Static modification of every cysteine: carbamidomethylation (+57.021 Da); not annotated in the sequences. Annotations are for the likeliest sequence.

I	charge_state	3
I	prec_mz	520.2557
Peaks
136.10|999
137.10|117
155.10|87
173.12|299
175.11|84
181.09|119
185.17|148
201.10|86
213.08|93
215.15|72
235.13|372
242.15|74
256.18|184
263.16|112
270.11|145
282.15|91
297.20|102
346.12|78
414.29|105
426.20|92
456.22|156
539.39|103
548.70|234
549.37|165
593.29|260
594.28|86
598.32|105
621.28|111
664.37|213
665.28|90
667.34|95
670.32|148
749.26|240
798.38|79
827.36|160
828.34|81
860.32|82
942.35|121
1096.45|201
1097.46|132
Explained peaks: imm Y at 136.10, a2+ at 235.13, y5+ at 593.29, y10++ at 548.70, y6+ at 664.37, y10+ at 1096.45, y2+ at 256.18, y7+ at 827.36, y4+ at 456.22, y1+ at 185.17, y10+ 13C at 1097.46, y8+ at 942.35, b2+ at 263.16, y11++ at 598.32, y7++ at 414.29, y5++ at 297.20, y6+ 13C at 665.28, y5+ 13C at 594.28, y7+ 13C at 828.34, b3-H2O+ at 346.12
Proposed sequence: VYTVGPDYAHAEAR(+10)
Confidence: 99%
PTMs: a heavy SILAC label on R14 | Molecular formula: C63[13C]6H101N15[15N]4O22 | Share of listed intensity explained: 62% | Backbone bonds with an ion: 10 of 13 | Neutral mass: 1557.745 Da | Order not shown by the fragments: V1-Y2, G5-P6, A11-E12

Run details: The sample analysed here came from Homo sapiens. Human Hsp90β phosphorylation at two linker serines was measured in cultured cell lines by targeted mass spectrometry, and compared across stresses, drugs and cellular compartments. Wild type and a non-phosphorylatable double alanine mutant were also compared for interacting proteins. The data come from Orbitrap Fusion. Expect fragment mass errors of up to 0.5 m/z.